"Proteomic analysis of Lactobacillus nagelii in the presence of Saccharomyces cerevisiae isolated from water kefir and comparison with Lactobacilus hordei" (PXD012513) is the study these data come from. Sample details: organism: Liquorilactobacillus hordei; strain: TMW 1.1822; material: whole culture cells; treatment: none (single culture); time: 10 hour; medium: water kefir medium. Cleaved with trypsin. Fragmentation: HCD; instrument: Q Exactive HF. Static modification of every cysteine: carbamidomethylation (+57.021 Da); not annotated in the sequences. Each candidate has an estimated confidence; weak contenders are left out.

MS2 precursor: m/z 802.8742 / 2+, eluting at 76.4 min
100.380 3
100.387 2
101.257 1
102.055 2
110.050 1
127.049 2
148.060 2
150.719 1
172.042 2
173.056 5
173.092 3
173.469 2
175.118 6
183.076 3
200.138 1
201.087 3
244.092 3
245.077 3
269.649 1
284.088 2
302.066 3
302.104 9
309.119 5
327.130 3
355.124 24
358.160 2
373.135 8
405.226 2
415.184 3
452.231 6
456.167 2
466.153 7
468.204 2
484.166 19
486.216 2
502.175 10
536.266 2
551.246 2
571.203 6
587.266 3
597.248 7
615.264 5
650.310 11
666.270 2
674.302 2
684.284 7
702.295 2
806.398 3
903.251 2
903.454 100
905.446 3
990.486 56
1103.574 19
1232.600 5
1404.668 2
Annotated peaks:
175.118 → y1
405.226 → y3
536.266 → y4
650.310 → y5
806.398 → y7
903.454 → y8
452.231 → y8++
990.486 → y9
1103.574 → y10
1232.600 → y11
1404.668 → y13
201.087 → b2
373.135 → b4
502.175 → b5
615.264 → b6
702.295 → b7
183.076 → b2-H2O
355.124 → b4-H2O
484.166 → b5-H2O
597.248 → b6-H2O
684.284 → b7-H2O
102.055 → a1
173.092 → a2
587.266 → a6
674.302 → a7
173.056 → internal GD
244.092 → internal AGD
245.077 → internal DE
358.160 → internal DEL
415.184 → internal GDEL
Top hit: EAGDELSPGVNMMVR - very high
Molecular formula: C65H109N19O24S2; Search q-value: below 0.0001; Residues whose order the peaks leave open: E1-A2, G3-D4, G9-V10, M13-V14